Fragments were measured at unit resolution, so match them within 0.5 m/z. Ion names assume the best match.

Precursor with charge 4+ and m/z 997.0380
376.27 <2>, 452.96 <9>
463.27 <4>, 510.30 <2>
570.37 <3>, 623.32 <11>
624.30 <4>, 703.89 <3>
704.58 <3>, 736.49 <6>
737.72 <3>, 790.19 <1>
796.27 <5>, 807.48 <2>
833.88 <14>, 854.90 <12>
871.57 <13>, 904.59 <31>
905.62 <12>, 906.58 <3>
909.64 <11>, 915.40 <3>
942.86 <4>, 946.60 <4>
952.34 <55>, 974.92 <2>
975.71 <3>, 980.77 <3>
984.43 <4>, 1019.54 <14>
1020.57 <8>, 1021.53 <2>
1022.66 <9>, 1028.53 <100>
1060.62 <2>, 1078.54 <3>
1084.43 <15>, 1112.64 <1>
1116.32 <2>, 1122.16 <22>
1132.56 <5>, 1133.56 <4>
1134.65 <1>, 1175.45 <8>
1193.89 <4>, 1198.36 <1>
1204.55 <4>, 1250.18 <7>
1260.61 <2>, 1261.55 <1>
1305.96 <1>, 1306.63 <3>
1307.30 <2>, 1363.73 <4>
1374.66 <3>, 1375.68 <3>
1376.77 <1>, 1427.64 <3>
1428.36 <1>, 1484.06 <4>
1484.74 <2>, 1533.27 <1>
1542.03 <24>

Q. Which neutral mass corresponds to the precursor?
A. Subtract 1.00728 from the m/z and multiply the result by 4: 3984.123 Da.

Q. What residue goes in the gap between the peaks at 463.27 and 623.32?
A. The interval measures 160.05 and matches cysteine (C) with carbamidomethylation, residue mass 160.03.

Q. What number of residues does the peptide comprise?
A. Length: 29 residues.

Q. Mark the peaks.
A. y1 at 376.27, y6^2 at 452.96, y2 at 463.27, y3 at 623.32, y3 iso1 at 624.30, b8^2 at 703.89, y4 at 736.49, y5 at 807.48, b18^3 at 833.88, b11^2 at 854.90, b19^3 at 871.57, y6 at 904.59, y6 iso1 at 905.62, y7 at 1019.54, y7 iso1 at 1020.57, y8 at 1132.56, y8 iso1 at 1133.56, y10 at 1374.66, y10 iso1 at 1375.68, b22^2 at 1484.06

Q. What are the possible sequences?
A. (tmt)-RVTNFSK(tmt)DVSDGENYTILLNQLDPALC(cam)SK(tmt), probability 99%

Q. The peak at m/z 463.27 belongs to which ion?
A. Ion y2 is the peak at m/z 463.27: the last 2 residues (SK), charge 1+.

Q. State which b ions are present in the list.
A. b8, b11, b18, b19 and b22.